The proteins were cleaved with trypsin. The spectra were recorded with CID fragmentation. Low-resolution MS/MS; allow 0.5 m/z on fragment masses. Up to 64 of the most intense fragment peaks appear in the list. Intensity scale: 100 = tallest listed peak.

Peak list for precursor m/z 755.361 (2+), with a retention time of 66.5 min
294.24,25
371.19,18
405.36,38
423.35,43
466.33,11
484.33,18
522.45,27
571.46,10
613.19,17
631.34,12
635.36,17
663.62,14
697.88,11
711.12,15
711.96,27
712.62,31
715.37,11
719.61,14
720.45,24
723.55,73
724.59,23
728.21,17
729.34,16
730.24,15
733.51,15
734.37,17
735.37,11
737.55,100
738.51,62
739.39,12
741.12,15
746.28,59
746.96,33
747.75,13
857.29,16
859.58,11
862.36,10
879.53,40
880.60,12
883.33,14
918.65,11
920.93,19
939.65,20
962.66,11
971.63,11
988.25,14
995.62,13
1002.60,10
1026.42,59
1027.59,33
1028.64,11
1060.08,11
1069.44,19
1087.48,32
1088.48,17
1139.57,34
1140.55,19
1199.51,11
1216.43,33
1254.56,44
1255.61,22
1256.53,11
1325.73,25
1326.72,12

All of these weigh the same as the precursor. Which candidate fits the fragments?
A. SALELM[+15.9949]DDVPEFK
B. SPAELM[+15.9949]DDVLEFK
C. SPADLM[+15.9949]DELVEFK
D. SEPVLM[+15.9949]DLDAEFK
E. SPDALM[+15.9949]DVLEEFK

C, namely SPADLM[+15.9949]DELVEFK. The b and y ions that match come to 6 for A, 9 for B, 18 for C, 5 for D and 14 for E.

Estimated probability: 0.99
What each peak is:
mz,ion
294.24,y2
371.19,b4
423.35,y3
466.33,b5-H2O
484.33,b5
522.45,y4
613.19,b6-H2O
631.34,b6
635.36,y5
663.62,y11++
711.96,y12++
728.21,b7-H2O
857.29,b8-H2O
862.36,y7-NH3
879.53,y7
880.60,y7 isotope
988.25,b9
1026.42,y8
1027.59,y8 isotope
1069.44,b10-H2O
1087.48,b10
1088.48,b10 isotope
1139.57,y9
1140.55,y9 isotope
1216.43,b11
1254.56,y10
1255.61,y10 isotope
1325.73,y11
1326.72,y11 isotope